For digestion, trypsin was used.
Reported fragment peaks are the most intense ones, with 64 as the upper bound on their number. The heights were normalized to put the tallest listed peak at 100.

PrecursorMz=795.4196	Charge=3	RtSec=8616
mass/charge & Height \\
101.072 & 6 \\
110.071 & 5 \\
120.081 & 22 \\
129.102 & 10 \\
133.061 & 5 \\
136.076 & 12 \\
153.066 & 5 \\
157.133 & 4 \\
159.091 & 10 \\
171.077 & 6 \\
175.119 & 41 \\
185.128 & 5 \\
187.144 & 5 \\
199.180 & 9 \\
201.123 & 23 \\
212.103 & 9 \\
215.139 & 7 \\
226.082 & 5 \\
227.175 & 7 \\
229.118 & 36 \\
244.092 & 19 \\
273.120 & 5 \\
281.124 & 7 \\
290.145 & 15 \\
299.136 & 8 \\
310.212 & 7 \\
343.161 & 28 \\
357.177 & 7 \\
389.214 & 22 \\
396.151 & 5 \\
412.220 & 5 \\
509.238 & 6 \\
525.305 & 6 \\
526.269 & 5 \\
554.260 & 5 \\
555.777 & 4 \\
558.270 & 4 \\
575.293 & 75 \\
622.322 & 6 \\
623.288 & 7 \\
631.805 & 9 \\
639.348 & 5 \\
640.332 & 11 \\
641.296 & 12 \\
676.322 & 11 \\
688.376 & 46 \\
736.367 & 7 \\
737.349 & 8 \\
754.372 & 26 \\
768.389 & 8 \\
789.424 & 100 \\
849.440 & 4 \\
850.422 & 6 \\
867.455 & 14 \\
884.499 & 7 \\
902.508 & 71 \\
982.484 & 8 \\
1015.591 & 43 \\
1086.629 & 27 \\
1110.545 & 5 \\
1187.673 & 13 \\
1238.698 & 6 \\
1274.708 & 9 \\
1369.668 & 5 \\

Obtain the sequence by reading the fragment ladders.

Precursor at m/z 795.4196 and 3+, hence neutral mass 2383.237 Da.

Beginning at water plus a proton (19.018), read the y ions from the C-terminus:
y1 175.119: +156.101 = R
y2 290.145: +115.026 = D
y3 389.214: +99.069 = V
y4 575.293: +186.079 = W
y5 688.376: +113.083 = L/I
y6 789.424: +101.048 = T
y7 902.508: +113.084 = L/I
y8 1015.591: +113.083 = L/I
y9 1086.629: +71.038 = A
y10 1187.673: +101.044 = T
y11 1274.708: +87.035 = S
Step from the final y ion to the whole peptide (MH+): 1109.54 = a gap of unknown composition

From a start of one proton (1.007), the b ions read from the N-terminal end:
b2 229.118: +228.111 = a gap consistent with D + L/I, or E + V, or M + P
b3 343.161: +114.043 = N
b5 554.260: +211.099 = a gap consistent with N + P
b7 754.372: +200.112 = a gap consistent with L/I + S, or T + V
b8 867.455: +113.083 = L/I
b9 982.484: +115.029 = D
b10 1110.545: +128.061 = Q
b(n) 1369.668: +259.123 = a gap consistent with K + M

Sequence with mass gaps: [228.111 Da]N[211.099 Da][200.112 Da]LDQSTALLTLWVDR. L = Leu or Ile.

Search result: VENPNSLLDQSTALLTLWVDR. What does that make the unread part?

The gap of 228.111 is VE, calculated 228.111.
The gap of 211.099 is PN, calculated 211.096.
The gap of 200.112 is SL, calculated 200.116.
The peptide's calculated mass is 2383.238 Da.

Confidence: 99%
Matched peaks: 789.42 y6, 575.29 y4, 902.51 y7, 688.38 y5, 1015.59 y8, 175.12 y1, 229.12 b2, 343.16 b3, 1086.63 y9, 754.37 b7, 201.12 a2, 389.21 y3, 244.09 EN internal, 290.15 y2, 867.46 b8, 1187.67 y10, 640.33 PNSLLD internal, 159.09 Imm-W, 212.10 NP internal, 199.18 LL-CO internal, 1274.71 y11, 982.48 b9, 299.14 PNS internal, 737.35 b7-NH3, 281.12 PNS-H2O internal, 736.37 b7-H2O, 357.18 LDQ internal, 227.18 LL internal, 884.50 y7-H2O, 215.14 LT internal, 850.42 b8-NH3, 101.07 Imm-Q, 525.31 PNSLL internal, 554.26 b5, 273.12 y2-NH3, 185.13 AL internal, 412.22 PNSL internal, 1110.55 b10, 1369.67 b13, 226.08 EN-H2O internal, 187.14 LT-CO internal, 849.44 b8-H2O, 157.13 AL-CO internal, 558.27 y4-NH3